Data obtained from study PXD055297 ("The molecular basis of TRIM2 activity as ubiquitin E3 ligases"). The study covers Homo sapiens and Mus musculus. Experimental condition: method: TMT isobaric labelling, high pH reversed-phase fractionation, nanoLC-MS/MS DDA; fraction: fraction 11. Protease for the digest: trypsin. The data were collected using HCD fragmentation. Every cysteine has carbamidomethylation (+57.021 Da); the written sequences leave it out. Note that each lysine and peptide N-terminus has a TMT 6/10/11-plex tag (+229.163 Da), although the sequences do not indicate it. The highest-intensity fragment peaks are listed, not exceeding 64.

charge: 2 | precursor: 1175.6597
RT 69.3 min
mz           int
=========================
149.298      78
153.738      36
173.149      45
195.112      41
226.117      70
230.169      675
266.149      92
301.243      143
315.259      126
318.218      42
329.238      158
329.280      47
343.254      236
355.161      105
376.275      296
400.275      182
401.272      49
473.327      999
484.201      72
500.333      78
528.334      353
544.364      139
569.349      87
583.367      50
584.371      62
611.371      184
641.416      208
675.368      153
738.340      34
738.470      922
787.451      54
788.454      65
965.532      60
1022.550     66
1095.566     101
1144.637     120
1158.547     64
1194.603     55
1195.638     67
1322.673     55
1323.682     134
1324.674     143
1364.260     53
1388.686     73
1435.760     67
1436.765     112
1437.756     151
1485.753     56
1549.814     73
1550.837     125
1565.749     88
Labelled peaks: [(195.112, "PP internal"), (226.117, "PQ internal"), (230.169, "intact tag"), (266.149, "PPA internal"), (301.243, "a1"), (329.238, "b1"), (355.161, "PQE internal"), (376.275, "y1"), (400.275, "b2"), (473.327, "y2"), (484.201, "PQEE internal"), (500.333, "a3"), (528.334, "b3"), (544.364, "y3"), (611.371, "b4-64"), (641.416, "y4"), (675.368, "b4"), (738.470, "y5"), (1322.673, "b10-64"), (1435.760, "b11-64"), (1436.765, "b11-64 M+1")]
Best hit: VAQM(+15.99)PQEEVELLPPAPK
Reliability: 99%
PTMs: oxidation on M4 | Molecular formula: C100[13C]8H178N22[15N]2O31S | Theoretical neutral mass: 2349.3020 Da | Error: +1.2 ppm | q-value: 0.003